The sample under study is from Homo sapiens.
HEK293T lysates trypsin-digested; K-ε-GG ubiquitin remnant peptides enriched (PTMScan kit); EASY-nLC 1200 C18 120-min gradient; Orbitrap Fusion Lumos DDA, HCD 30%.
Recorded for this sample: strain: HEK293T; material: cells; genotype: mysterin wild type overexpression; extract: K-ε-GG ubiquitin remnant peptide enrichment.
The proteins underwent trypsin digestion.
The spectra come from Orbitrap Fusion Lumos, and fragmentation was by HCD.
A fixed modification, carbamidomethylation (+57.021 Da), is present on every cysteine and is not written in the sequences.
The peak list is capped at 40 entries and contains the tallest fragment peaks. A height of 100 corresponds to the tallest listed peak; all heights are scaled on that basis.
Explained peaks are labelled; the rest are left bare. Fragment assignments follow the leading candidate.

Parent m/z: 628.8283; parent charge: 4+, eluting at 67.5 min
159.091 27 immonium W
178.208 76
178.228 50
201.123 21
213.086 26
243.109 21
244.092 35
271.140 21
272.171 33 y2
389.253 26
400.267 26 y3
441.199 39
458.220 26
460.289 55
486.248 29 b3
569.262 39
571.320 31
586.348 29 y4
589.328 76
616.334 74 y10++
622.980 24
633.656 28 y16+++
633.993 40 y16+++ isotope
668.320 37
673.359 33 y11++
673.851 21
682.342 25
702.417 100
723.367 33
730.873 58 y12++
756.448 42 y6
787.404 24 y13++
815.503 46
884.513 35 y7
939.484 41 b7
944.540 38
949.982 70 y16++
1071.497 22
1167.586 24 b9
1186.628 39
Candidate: GK[GG]WKPPMIDNPSYQGIWKPR
Match confidence: 85%
Competing matches: GKWK[GG]PPMIDNPSYQGIWKPR (10%)
Same sequence; the site is what is uncertain.
Precursor error: -0.2 ppm; Explained intensity: 40%; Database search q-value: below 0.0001; From protein: Calnexin (CANX, P27824); Position in protein: 381-400; Species: Homo sapiens; Order taken from the database: G1-W3, P5-M7, P11-Y13, G15-I16, P19-R20